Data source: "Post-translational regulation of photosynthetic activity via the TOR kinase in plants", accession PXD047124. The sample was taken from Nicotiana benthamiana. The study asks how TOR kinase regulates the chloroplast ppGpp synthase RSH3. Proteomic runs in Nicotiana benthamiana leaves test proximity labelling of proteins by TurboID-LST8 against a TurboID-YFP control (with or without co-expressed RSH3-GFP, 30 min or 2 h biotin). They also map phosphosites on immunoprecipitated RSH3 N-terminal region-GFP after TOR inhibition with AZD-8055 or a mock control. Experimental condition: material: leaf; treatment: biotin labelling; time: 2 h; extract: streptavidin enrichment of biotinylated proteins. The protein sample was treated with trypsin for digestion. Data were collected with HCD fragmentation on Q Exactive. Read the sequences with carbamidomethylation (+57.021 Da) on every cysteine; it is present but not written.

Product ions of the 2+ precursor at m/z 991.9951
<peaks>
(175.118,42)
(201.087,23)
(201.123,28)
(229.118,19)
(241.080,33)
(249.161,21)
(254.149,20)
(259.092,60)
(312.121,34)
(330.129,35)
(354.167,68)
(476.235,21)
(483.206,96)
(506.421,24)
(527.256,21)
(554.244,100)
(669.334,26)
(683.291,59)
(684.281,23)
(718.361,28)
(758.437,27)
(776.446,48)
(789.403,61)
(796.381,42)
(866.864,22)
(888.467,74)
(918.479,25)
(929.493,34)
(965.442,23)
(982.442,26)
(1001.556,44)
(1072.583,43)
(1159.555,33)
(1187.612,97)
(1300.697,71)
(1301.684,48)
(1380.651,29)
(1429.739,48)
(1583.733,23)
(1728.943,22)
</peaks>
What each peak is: y4 = 476.235, y6 +EI = 718.361, y7 +A = 789.403, y8 +V = 888.467, y9 +I = 1001.556, y10 +A = 1072.583, y11 +D = 1187.612, y12 +I = 1300.697, y13 +E = 1429.739, b3 +[Gln->pyro-Glu]-QLE = 354.167, b4 +E = 483.206, b5 +A = 554.244, b6 +E = 683.291, b7 +I = 796.381, b9 +DA = 982.442, EA internal = 201.087, ID-CO internal = 201.123, ID internal = 229.118, EE-H2O internal = 241.080, EE internal = 259.092, EEA-H2O internal = 312.121, EEA internal = 330.129
Likeliest peptide: [Gln->pyro-Glu]-QLEEAEIDAIVAEIEAEK (very high)
Elemental formula: C86H139N19O34; Theoretical neutral mass: 1981.9732 Da; Precursor mass error: +1.2 ppm; Intensity explained: 68%; Order taken from the database: Q1-E3, E13-I14, E15-K18